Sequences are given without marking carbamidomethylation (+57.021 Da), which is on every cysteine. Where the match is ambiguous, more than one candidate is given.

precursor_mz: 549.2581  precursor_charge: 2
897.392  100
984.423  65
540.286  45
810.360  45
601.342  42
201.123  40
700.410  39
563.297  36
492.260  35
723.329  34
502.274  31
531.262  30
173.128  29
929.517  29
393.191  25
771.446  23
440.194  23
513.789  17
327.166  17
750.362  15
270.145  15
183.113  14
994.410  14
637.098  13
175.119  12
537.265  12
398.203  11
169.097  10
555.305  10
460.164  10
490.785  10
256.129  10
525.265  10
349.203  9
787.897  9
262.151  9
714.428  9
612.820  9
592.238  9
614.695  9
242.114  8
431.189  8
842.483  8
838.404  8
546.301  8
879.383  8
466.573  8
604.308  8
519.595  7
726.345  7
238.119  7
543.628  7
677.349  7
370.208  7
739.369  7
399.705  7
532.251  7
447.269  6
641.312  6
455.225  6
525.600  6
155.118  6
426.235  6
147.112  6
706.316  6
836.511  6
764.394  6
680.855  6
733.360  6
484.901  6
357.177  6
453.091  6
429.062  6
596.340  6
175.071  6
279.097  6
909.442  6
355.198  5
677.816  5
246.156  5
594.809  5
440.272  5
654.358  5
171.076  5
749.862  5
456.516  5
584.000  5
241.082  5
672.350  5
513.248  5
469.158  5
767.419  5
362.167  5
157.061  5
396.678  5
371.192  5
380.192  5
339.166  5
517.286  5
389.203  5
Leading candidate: LSSSCAVMSR
Confidence: almost certain
Mods: only the fixed ones
Elemental formula: C42H76N14O16S2
Calculated monoisotopic mass: 1096.5005 Da
Cleavages seen: 9 of 9
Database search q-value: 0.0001
Source protein: Corepressor complex CRC230 (CRC230, S8EVD3)
Observed mass: 1096.502 Da
Residues the ladder does not order: none
Fragment assignments:
m/z 173.128: a2
m/z 175.119: y1
m/z 183.113: b2-H2O
m/z 201.123: b2
m/z 262.151: y2
m/z 270.145: b3-H2O
m/z 357.177: b4-H2O
m/z 362.167: y6 2+
m/z 393.191: y3
m/z 396.678: y7-H2O 2+
m/z 440.194: y8-H2O 2+
m/z 492.260: y4
m/z 563.297: y5
m/z 723.329: y6
m/z 810.360: y7
m/z 879.383: y8-H2O
m/z 897.392: y8
m/z 984.423: y9

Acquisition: Material from Toxoplasma gondii ME49 was analysed. The sample: extract: streptavidin enrichment of biotinylated proteins, in-gel tryptic digest. Protease for the digest: trypsin.